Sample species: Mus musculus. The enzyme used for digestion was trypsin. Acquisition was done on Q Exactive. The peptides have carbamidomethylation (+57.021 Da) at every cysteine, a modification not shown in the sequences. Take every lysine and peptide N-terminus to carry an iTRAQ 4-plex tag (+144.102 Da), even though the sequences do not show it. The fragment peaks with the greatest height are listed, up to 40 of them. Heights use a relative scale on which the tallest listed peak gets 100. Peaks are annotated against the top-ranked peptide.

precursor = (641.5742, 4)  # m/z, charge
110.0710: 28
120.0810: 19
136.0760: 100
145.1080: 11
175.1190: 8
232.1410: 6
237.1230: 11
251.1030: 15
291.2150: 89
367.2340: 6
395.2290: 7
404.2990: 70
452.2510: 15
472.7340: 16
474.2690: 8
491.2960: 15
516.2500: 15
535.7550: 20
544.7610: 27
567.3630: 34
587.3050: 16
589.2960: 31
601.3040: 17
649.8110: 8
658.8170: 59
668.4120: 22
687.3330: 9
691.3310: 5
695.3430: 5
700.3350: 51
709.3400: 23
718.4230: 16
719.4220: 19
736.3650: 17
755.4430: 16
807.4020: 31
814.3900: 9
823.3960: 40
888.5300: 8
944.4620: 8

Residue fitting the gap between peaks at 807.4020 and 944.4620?
Measured gap 137.0600 versus residue mass 137.0589: a match to histidine (H).

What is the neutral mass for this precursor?
The m/z less the proton mass (1.00728), all multiplied by 4, is 2562.268 Da.

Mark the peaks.
291.2150 is y1+, 404.2990 is y2+, 567.3630 is y3+, 668.4120 is y4+, 755.4430 is y5+, 232.1410 is b1+, 474.2690 is b3+, 589.2960 is b4+, 736.3650 is b5+, 807.4020 is b6+, 944.4620 is b7+, 472.7340 is b7++, 516.2500 is b8++, 544.7610 is b9++, 601.3040 is b10++, 658.8170 is b11++, 709.3400 is b12++, 823.3960 is b14++, 535.7550 is b9-H2O++, 649.8110 is b11-H2O++, 700.3350 is b12-H2O++, 814.3900 is b14-H2O++, 251.1030 is int(YS), 110.0710 is Imm-H, 120.0810 is Imm-F, 136.0760 is Imm-Y, 145.1080 is cleaved tag

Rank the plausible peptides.
SLEDFAHSGIDTIDYSTYLK [very strong, 99%]

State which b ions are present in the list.
b1, b3, b4, b5, b6, b7, b8, b9, b10, b11, b12 and b14.